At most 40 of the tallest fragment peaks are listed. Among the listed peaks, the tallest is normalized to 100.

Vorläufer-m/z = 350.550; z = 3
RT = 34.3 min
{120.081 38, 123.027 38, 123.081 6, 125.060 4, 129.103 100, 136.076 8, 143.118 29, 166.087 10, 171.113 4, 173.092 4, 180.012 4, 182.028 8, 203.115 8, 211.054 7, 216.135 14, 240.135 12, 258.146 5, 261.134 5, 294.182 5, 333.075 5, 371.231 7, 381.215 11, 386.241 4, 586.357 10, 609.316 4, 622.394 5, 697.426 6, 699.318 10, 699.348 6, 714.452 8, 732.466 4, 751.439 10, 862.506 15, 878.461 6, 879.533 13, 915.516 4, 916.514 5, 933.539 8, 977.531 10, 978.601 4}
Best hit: AVKEKISKF
Estimated probability: 99%
Modified residues: none
Formula: C49H84N12O13
Calculated monoisotopic mass: 1048.6281 Da
Intensity explained: 34%
Bonds covered: 7 of 8
Protein match: Heat shock 70 kDa protein 4 (HSPA4, P34932)
Protein positions: 349-357
Species: Homo sapiens
Explained peaks:
{120.081 38 = imm(F), 123.027 38 = unknown, 123.081 6 = unknown, 125.060 4 = unknown, 129.103 100 = unknown, 136.076 8 = unknown, 143.118 29 = a2, 166.087 10 = y1, 171.113 4 = b2, 173.092 4 = unknown, 180.012 4 = unknown, 182.028 8 = unknown, 203.115 8 = unknown, 211.054 7 = unknown, 216.135 14 = unknown, 240.135 12 = unknown, 258.146 5 = unknown, 261.134 5 = unknown, 294.182 5 = y2, 333.075 5 = unknown, 371.231 7 = internal EKI, 381.215 11 = y3, 386.241 4 = internal KEK, 586.357 10 = unknown, 609.316 4 = unknown, 622.394 5 = y5, 697.426 6 = unknown, 699.318 10 = unknown, 699.348 6 = unknown, 714.452 8 = unknown, 732.466 4 = unknown, 751.439 10 = y6, 862.506 15 = y7-NH3, 878.461 6 = unknown, 879.533 13 = y7, 915.516 4 = unknown, 916.514 5 = unknown, 933.539 8 = unknown, 977.531 10 = unknown, 978.601 4 = y8}

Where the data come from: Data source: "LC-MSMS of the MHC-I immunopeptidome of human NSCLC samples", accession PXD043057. Derived from Homo sapiens. Enzyme: none (no digestion step). Acquisition instrument: orbitrap.